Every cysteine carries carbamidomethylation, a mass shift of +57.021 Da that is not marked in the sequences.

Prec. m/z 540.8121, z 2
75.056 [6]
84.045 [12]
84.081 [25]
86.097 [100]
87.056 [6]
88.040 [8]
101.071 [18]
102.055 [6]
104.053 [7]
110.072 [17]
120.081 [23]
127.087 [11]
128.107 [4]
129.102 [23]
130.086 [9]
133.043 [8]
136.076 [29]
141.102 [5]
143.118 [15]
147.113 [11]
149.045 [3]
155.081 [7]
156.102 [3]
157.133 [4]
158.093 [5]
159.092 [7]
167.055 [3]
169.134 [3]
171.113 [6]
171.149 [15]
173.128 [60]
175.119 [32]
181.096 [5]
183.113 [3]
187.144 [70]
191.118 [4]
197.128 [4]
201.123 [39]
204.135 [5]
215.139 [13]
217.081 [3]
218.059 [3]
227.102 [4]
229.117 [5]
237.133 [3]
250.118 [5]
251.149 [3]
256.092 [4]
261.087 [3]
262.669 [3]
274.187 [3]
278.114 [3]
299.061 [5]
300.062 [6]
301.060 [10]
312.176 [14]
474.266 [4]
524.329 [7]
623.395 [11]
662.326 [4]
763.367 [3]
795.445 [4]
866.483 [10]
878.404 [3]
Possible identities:
- TLAGDVHIVR	99%
Molecular formula: C47H81N15O14
Theoretical neutral mass: 1079.6087 Da
Error: +0.8 ppm
Share of listed intensity explained: 38%
Bond coverage: 6 of 9
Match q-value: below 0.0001
Measured neutral mass: 1079.610 Da
Order taken from the database: T1-L2, G4-D5, H7-I8
Peak assignments: imm. L/I (86.097), imm. D (88.040), imm. H (110.072), y1-NH3 (158.093), y1 (175.119), a2 (187.144), b2-H2O (197.128), b2 (215.139), y2 (274.187), y4 (524.329), y5 (623.395), y7 (795.445), y8 (866.483)

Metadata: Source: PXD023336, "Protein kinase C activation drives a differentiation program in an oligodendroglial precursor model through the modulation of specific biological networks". The material is from Homo sapiens. Experimental condition: strain: MO3.13 oligodendroglial cell line; material: cells; treatment: untreated control; medium: DMEM high glucose with 10% FBS. The protease used was trypsin. Spectra from Q Exactive, fragmentation method HCD.